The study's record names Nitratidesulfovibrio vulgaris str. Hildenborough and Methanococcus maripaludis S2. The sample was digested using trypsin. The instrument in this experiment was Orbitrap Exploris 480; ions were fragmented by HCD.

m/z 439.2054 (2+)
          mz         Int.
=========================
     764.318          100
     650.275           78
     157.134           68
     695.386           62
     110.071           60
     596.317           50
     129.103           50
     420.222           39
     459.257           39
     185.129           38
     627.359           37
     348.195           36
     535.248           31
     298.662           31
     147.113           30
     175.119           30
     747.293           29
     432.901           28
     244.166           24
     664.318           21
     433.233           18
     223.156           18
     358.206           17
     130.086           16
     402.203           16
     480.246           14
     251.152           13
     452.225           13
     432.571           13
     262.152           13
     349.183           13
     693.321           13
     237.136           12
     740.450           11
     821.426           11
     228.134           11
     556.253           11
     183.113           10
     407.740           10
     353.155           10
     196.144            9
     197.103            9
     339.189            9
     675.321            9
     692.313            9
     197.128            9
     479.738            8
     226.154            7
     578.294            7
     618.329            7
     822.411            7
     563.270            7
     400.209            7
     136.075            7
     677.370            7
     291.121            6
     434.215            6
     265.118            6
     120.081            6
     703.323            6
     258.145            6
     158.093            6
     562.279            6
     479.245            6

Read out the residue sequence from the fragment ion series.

The precursor m/z of 439.2054 at charge 2+ translates to a neutral mass of 876.396 Da.

Reading the y ions from the C-terminus, with water plus a proton (19.018) as the start:
y1 175.119: +156.101 = R
y2 262.152: +87.033 = S
y3 349.183: +87.031 = S
y4 420.222: +71.039 = A
y5 535.248: +115.026 = D
y6 650.275: +115.027 = D
y7 764.318: +114.043 = N
Last y ion to MH+: 113.09 = L/I

The peptide that matches is INDDASSR, with a calculated mass of 876.394 Da. The masses do not tell L from I, so that choice is not read from the ladders.

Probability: 99%
Peak assignments:
- 764.318: y7
- 650.275: y6
- 420.222: y4
- 535.248: y5
- 175.119: y1
- 747.293: y7-NH3
- 262.152: y2
- 349.183: y3
- 228.134: b2
- 158.093: y1-NH3